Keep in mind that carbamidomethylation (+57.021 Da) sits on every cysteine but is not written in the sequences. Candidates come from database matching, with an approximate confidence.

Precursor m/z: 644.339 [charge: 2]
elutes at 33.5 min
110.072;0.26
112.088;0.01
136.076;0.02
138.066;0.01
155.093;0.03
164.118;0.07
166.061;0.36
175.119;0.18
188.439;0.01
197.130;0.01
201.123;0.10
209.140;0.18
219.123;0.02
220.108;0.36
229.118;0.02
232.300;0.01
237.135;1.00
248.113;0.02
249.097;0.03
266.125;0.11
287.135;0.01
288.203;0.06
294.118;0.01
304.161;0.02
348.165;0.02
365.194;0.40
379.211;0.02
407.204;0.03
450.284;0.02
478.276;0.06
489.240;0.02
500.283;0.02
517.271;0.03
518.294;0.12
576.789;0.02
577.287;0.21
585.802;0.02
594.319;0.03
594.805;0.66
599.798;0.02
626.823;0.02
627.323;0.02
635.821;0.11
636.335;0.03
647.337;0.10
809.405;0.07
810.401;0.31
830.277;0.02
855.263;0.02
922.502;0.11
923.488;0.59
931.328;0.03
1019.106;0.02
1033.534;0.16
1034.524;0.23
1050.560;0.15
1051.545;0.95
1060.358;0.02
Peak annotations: y1 +R 175.12, y2 +Q(+0.98) 304.16, y4 +TI 518.29, y5 +E 647.34, y6 +Y 810.40, y7 +L 923.49, y8 +Q 1051.55, y9^2+ +H 594.81, b2 +VH 237.14, b3 +Q 365.19, b4 +L 478.28, y2-NH3 287.14, y4-H2O 500.28, y8-H2O 1033.53, y8-NH3 1034.52, y8-H2O^2+ 517.27, y9-H2O^2+ 585.80, b2-H2O 219.12, b3-NH3 348.17, a2 209.14, a4 450.28, prec-NH3^2+ 635.82, internal-HQ 266.13, internal-HQL 379.21, imm(H) 110.07, imm(R-NH3) 112.09, imm(Y) 136.08
Possible peptides:
  VHQLYETIQ(+0.98)R 99%
Modified residues: deamidation on Q9; Theoretical neutral mass: 1286.6619 Da; Bonds covered: 8 of 9; Species: Homo sapiens

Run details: Sample source (organism): Homo sapiens. Digestion was done with trypsin. Fragmentation was carried out by HCD.